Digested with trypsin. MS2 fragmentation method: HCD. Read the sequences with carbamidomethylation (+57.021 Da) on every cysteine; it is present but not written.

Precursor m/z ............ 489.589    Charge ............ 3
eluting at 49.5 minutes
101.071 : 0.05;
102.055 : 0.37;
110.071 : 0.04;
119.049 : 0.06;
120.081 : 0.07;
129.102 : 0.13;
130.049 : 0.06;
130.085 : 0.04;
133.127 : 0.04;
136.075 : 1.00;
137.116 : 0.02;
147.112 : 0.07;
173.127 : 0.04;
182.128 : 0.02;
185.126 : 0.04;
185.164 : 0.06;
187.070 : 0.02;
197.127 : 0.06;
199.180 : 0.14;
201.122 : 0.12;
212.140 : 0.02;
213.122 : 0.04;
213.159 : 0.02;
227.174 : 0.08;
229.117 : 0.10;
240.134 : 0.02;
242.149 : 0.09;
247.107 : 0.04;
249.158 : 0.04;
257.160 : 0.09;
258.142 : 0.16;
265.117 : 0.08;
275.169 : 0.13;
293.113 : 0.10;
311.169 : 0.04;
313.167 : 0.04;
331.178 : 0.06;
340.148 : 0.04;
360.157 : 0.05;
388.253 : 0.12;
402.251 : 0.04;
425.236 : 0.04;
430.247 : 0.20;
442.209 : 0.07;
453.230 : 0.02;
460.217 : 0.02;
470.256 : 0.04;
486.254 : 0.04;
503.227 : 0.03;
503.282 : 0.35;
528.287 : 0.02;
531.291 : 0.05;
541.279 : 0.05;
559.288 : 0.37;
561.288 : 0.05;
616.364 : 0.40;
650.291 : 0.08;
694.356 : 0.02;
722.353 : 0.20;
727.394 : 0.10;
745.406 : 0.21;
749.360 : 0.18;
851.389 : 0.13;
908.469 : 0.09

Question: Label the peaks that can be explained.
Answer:
101.071	Imm-Q
102.055	Imm-E
129.102	y1-H2O
130.085	y1-NH3
136.075	Imm-Y
147.112	y1
182.128	b2-H2O
201.122	int(VE-CO)
229.117	int(VE)
242.149	int(LQ)
257.160	y2-H2O
258.142	y2-NH3
265.117	int(EY-CO)
275.169	y2
293.113	int(EY)
313.167	b3-H2O
331.178	b3
360.157	int(MVE)
388.253	y3
402.251	a4
430.247	b4
470.256	int(IDLQ)
486.254	y4-NH3
503.282	y4
531.291	a5
541.279	b5-H2O
559.288	b5
616.364	y5
694.356	a6
722.353	b6
727.394	y6-H2O
745.406	y6
851.389	b7
908.469	y7

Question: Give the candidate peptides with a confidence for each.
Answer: KAMVEYEIDLQK
Chance of being right: 0.99
Alternative assignments: none close

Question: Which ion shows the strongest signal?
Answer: m/z 136.075 corresponds to Imm-Y, i.e. the immonium ion of tyrosine.

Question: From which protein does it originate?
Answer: Poly [ADP-ribose] polymerase 1 (PARP1, P09874), residues 684 to 695.

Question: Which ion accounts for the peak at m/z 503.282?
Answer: At m/z 503.282: y4, corresponding to the last 4 residues (DLQK), charge 1+.

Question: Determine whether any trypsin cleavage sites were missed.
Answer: The missed-cleavage count is 1, with no cut after K1.